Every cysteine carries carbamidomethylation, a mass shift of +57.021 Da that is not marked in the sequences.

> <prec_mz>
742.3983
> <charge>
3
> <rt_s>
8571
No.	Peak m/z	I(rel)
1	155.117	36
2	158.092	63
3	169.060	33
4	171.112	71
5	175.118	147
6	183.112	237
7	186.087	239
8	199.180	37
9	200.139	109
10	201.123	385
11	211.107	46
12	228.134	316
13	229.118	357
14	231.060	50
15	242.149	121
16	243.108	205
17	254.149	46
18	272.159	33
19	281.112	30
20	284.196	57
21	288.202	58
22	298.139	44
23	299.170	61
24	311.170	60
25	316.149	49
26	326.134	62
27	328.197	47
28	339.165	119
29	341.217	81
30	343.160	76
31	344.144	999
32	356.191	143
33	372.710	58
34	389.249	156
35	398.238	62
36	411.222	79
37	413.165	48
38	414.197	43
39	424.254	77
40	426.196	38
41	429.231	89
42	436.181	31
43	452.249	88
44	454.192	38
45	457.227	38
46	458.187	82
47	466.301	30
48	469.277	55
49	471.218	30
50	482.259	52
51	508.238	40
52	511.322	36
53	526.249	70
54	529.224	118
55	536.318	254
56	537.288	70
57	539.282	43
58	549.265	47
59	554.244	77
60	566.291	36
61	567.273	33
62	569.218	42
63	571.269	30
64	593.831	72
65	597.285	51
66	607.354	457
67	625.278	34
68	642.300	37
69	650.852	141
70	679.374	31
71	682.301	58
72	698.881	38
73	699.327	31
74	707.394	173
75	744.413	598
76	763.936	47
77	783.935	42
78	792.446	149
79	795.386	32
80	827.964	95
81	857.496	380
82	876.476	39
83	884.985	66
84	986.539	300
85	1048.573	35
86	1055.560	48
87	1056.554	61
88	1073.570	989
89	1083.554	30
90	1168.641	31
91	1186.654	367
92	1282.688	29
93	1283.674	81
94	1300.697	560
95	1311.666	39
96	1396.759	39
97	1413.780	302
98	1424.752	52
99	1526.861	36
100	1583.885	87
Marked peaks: 175.118 -> y1, 288.202 -> y2, 389.249 -> y3, 536.318 -> y4, 607.354 -> y5, 744.413 -> y6, 372.710 -> y6++, 857.496 -> y7, 986.539 -> y8, 1073.570 -> y9, 537.288 -> y9++, 1186.654 -> y10, 593.831 -> y10++, 1300.697 -> y11, 650.852 -> y11++, 1413.780 -> y12, 707.394 -> y12++, 1526.861 -> y13, 763.936 -> y13++, 1583.885 -> y14, 792.446 -> y14++, 827.964 -> y15++, 884.985 -> y16++, 1056.554 -> y19++, 229.118 -> b2, 344.144 -> b3, 457.227 -> b4, 571.269 -> b5, 699.327 -> b7, 158.092 -> y1-NH3, 1055.560 -> y9-H2O, 1168.641 -> y10-H2O, 1282.688 -> y11-H2O, 1283.674 -> y11-NH3, 1396.759 -> y12-NH3, 698.881 -> y12-NH3++, 783.935 -> y14-NH3++, 876.476 -> y16-NH3++, 211.107 -> b2-H2O, 326.134 -> b3-H2O, 554.244 -> b5-NH3, 625.278 -> b6-NH3, 682.301 -> b7-NH3, 795.386 -> b8-NH3, 201.123 -> a2, 316.149 -> a3, 429.231 -> a4, 171.112 -> int. GL, 186.087 -> int. NA, 200.139 -> int. LN-CO, 228.134 -> int. LN, 231.060 -> int. DD, 242.149 -> int. AGL, 243.108 -> int. NAG, 284.196 -> int. GLL, 299.170 -> int. LNA, 341.217 -> int. LLN, 343.160 -> int. DLN, 356.191 -> int. LNAG, 398.238 -> int. GLLN, 414.197 -> int. DLNA, 458.187 -> int. DDLN
Likeliest peptide: IDDLNAGLLNLSELHAFTLR - 90%
Modified residues: none
Molecular formula: C99H161N27O31
Calculated monoisotopic mass: 2224.1852 Da
Precursor mass error: -5.4 ppm
Explained intensity: 83%
Backbone bonds with an ion: 19 of 19
Precursor neutral mass: 2224.173 Da
Residues whose order the peaks leave open: none

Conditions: This one is from Dicentrarchus labrax. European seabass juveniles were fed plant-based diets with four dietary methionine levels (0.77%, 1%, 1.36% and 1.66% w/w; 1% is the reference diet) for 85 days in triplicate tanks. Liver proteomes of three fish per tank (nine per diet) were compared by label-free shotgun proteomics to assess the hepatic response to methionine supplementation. Proteins were subjected to digestion with trypsin. Instrument: Q Exactive.